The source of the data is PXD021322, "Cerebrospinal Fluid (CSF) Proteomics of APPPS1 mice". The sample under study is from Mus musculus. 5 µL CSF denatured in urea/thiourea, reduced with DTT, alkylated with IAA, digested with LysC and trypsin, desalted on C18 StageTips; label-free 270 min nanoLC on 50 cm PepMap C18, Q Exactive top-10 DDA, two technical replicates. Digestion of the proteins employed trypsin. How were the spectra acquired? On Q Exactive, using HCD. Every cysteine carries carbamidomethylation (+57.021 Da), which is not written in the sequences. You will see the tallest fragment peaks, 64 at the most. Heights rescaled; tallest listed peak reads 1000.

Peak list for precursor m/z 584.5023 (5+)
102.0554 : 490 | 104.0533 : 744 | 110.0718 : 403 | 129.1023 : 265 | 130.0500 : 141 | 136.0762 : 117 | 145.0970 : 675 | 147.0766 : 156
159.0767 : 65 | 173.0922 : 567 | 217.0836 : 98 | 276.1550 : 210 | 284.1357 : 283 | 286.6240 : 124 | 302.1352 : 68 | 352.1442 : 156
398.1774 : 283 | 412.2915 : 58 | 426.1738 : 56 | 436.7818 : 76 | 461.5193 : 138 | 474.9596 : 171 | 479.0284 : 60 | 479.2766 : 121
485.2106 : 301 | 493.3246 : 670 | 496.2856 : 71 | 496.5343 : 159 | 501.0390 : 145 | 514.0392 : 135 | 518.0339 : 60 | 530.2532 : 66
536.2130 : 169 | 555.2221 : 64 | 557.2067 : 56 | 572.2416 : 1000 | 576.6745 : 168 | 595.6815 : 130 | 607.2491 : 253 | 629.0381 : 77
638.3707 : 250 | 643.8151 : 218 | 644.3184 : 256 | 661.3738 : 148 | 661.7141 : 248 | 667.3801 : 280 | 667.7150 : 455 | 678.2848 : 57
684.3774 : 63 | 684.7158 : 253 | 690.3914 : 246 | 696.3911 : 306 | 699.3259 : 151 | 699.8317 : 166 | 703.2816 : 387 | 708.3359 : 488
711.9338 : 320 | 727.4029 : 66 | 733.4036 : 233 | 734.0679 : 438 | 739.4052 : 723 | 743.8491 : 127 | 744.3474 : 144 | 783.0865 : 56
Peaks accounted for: 147.08 [y1+] | 284.14 [y2+] | 398.18 [y3+] | 485.21 [y4+] | 572.24 [y5+] | 286.62 [y5++] | 703.28 [y6+] | 352.14 [y6++] | 436.78 [b7++] | 493.32 [b8++] | 711.93 [b12++] | 474.96 [b12+++] | 576.67 [b15+++] | 595.68 [b16+++] | 638.37 [b18+++] | 667.38 [b19+++] | 696.39 [b20+++] | 739.41 [b21+++] | 783.09 [b22+++] | 130.05 [y1-NH3+] | 276.16 [b2-H2O+] | 159.08 [AS internal] | 217.08 [SE internal] | 426.17 [SSNH internal] | 102.06 [imm. E] | 104.05 [imm. M] | 110.07 [imm. H] | 667.72 [b19+++ iso1]
Matches:
- RHRPLIVLPPKDPAHGGASSEMSSNHQ	very high, 99%
Mods: none
Error: +0.7 ppm
Protein match: Insulin-like growth factor 2 (Igf2, P09535)
Organism: Mus musculus
Neutral mass: 2917.475 Da
Order not shown by the fragments: R1-V7, P9-D12, P13-H15, G17-A18